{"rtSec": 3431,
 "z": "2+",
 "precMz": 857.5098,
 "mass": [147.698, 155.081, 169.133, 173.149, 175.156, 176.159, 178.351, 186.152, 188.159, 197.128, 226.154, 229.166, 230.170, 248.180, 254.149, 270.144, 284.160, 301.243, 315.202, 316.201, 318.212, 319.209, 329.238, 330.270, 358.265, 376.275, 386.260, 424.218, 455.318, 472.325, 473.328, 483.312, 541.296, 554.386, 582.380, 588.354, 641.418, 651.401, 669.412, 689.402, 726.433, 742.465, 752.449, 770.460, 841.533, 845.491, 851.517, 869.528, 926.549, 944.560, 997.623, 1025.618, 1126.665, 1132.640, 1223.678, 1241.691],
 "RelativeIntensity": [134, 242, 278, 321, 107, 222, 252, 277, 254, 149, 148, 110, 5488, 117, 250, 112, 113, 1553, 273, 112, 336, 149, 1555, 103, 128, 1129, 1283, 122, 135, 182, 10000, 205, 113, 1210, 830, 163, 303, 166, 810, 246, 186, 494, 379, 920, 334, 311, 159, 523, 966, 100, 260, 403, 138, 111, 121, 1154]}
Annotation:
| m/z | ion |
|---|---|
| 376.275 | y1 +K[TMT6plex] |
| 473.328 | y2 +P |
| 588.354 | y3 +D |
| 689.402 | y4 +T |
| 845.491 | y6 +GV |
| 944.560 | y7 +V |
| 1132.640 | y9 +ST |
| 329.238 | b1 +[TMT6plex]-V |
| 386.260 | b2 +G |
| 483.312 | b3 +P |
| 582.380 | b4 +V |
| 669.412 | b5 +S |
| 770.460 | b6 +T |
| 869.528 | b7 +V |
| 926.549 | b8 +G |
| 1025.618 | b9 +V |
| 1126.665 | b10 +T |
| 1241.691 | b11 +D |
| 651.401 | b5-H2O |
| 752.449 | b6-H2O |
| 851.517 | b7-H2O |
| 1223.678 | b11-H2O |
| 301.243 | a1 |
| 358.265 | a2 |
| 455.318 | a3 |
| 554.386 | a4 |
| 641.418 | a5 |
| 742.465 | a6 |
| 841.533 | a7 |
| 997.623 | a9 |
| 155.081 | internal GP |
| 169.133 | internal PV-CO |
| 197.128 | internal PV |
| 254.149 | internal GPV |
| 284.160 | internal PVS |
| 541.296 | internal PVSTVG |
| 230.170 | whole tag |
Putative peptide: [TMT6plex]-VGPVSTVGVTDPK[TMT6plex]
Assignment confidence: secure, 99%
Elemental formula: C71[13C]8H134N16[15N]2O23
Precursor mass error: -1.6 ppm
Stretches of unproven order: none

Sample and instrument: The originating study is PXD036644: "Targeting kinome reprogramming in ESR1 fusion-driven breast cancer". The study covers Homo sapiens and Mus musculus. Digestion enzyme: trypsin. MS instrument: LTQ Orbitrap | fragmentation: HCD.